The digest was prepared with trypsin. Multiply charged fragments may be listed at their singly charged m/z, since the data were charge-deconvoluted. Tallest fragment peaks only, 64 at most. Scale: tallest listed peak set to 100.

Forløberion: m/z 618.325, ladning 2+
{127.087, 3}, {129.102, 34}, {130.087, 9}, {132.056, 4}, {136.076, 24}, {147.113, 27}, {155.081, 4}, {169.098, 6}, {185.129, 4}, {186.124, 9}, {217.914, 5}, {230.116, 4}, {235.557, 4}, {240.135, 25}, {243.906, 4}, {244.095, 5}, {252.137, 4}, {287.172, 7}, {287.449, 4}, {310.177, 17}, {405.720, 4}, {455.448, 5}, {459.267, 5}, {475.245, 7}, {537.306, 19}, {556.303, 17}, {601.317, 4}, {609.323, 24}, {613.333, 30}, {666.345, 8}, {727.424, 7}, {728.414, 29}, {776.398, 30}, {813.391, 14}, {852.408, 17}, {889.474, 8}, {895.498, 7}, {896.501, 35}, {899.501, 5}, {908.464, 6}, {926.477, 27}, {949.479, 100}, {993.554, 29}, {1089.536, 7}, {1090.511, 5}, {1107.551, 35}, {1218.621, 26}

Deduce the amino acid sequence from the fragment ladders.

From precursor m/z 618.325 and charge 2+, the neutral mass comes to 1234.635 Da.

y-ion series, C-terminus onward, starting at 19.018 (water plus a proton):
y1 147.113: +128.095 = K
y2 310.177: +163.064 = Y
y? 537.306: +227.129 = maybe A + R, or L/I + N, or Q + V; order not shown
y? 666.345: +129.039 = E
y? 949.479: +283.134 = maybe P + W; order not shown
y? 1107.551: +158.072 = maybe A + S, or G + T; order not shown
MH+ minus the last y ion: 128.09 = K

The b-ion series, read from the N-terminus, with a start of 1.007 (one proton):
b2 186.124: +185.117 = maybe G + K; order not shown
b3 287.172: +101.048 = T
b? 813.391: +526.219 = a gap of unknown composition
b? 926.477: +113.086 = L/I
b? 1089.536: +163.059 = Y
Going from the last b ion to the whole peptide (MH+ minus water): 128.10 = K

b 186.124 plus y 1107.551 differs from the neutral mass plus two protons by 57.02 = G
b 813.391 plus y 537.306 differs from the neutral mass plus two protons by 114.05 = possibly N, or G + G

Result: KGT[gap 283.134]E[gap 114.05]LYK, incomplete where a mass is shown. L = Leu or Ile.

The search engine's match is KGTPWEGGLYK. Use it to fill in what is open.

PW accounts for the 283.134 gap (calc. 283.132).
GG accounts for the 114.05 gap (calc. 114.043).
The whole peptide comes to 1234.635 Da, against 1234.635 measured.

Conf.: 0.99
Matched peaks:
y1-H2O	129.102
y1-NH3	130.087
immonium Y	136.076
y1	147.113
b2-NH3	169.098
b2	186.124
internal-EGG	244.095
b3	287.172
y2	310.177
y8^2+	475.245
y5	537.306
precursor-H2O^2+	609.323
y6	666.345
b8	813.391
b9-H2O	908.464
b9	926.477
y8	949.479
b10	1089.536
y10	1107.551